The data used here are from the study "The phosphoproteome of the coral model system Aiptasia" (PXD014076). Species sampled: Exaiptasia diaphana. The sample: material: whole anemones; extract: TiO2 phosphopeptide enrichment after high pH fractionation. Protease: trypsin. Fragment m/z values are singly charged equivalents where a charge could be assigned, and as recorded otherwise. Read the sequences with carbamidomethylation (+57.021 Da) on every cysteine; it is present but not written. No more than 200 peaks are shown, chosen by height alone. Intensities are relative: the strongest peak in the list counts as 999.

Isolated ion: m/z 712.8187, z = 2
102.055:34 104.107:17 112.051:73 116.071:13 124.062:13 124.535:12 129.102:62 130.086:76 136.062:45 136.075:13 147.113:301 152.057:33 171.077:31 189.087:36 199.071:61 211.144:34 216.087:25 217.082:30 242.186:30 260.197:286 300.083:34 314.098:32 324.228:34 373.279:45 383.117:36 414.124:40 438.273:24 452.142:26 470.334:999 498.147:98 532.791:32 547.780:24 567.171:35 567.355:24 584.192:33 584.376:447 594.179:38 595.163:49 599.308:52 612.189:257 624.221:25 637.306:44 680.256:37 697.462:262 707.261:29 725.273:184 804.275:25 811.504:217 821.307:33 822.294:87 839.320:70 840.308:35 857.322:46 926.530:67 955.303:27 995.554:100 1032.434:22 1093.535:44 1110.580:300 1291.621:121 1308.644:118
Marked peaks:
147.11 y1 +K
260.20 y2 +L
373.28 y3 +L
470.33 y4 +P
584.38 y5 +N
697.46 y6 +L
811.50 y7 +N
926.53 y8 +D
1093.54 y9 +S(ph)
217.08 b2 +ES
955.30 b8
129.10 y1-H2O
130.09 y1-NH3
242.19 y2-H2O
567.36 y5-NH3
995.55 y9-H3PO4
1110.58 y10-H3PO4
599.31 y11-H3PO4++
199.07 b2-H2O
314.10 b3-H2O
857.32 b8-H3PO4
102.06 a1
189.09 a2
211.14 int. PL
324.23 int. PLL
438.27 int. LNPL
Top candidate: ESDS(ph)DNLNPLLK (secure, 99%)
Monoisotopic mass: 1423.6232 Da
Precursor error: -0.3 ppm
Explained intensity: 67%
Bonds covered: 10 of 11
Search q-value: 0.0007
Species: Exaiptasia diaphana
Order taken from the database: E1-S2